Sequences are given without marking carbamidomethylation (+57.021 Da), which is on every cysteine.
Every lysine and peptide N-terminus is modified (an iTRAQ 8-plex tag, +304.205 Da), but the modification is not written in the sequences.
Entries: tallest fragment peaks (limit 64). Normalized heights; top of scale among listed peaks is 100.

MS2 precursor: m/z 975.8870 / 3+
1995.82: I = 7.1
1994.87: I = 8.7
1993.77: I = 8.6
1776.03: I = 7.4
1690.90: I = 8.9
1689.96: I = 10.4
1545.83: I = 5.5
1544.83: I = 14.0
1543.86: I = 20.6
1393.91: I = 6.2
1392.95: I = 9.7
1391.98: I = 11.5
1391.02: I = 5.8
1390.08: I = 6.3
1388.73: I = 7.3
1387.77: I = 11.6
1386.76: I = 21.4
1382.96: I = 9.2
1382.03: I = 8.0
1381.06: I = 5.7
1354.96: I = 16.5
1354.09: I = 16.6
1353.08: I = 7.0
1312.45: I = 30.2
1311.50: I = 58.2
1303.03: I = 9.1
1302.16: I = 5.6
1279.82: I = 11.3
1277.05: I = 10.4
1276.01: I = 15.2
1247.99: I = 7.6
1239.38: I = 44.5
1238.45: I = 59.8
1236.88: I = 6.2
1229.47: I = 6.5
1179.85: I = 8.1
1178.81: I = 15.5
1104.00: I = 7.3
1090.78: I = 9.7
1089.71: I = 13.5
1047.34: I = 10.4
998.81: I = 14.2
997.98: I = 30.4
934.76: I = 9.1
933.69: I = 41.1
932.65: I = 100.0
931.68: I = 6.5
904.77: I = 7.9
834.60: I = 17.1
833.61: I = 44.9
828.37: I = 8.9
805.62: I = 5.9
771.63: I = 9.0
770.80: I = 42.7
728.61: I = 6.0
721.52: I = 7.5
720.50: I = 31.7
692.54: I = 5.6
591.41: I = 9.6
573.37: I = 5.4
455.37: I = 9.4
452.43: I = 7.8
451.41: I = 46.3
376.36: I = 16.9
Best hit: ASQELVPIEDFITPVRFLDK
ID confidence: 0.99
Modified residues: only the fixed ones | Elemental formula: C121[13C]14H217N31[15N]2O38 | Error: -2.8 ppm | Intensity explained: 57% | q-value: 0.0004 | Neutral mass: 2924.639 Da | Residues whose order the peaks leave open: S2-Q3, P7-E9, P14-D19
Assignments: 932.65 (b6), 1238.45 (b19++), 451.41 (y1), 833.61 (b5), 770.80 (y10++), 933.69 (b6 isotope), 720.50 (b4), 997.98 (y14++), 1386.76 (b10), 834.60 (b5 isotope), 376.36 (b1), 1178.81 (y7), 1276.01 (y19++), 1387.77 (b10 isotope), 1279.82 (y8), 1047.34 (y15++), 1392.95 (y9), 591.41 (b3), 828.37 (y11++), 1179.85 (y7 isotope), 452.43 (y1 isotope), 721.52 (b4 isotope), 1104.00 (y16++), 1229.47 (b19-H2O++), 1393.91 (y9 isotope), 805.62 (a5), 573.37 (b3-H2O)

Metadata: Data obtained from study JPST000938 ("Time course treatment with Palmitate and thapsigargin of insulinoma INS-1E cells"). The material is from Rattus rattus. The sample: material: INS-1E insulinoma cells; strain: INS-1E. Digest: trypsin. Note that the data were acquired on LTQ Orbitrap Velos with CID fragmentation. The fragment scans are low resolution (about ±0.5 m/z).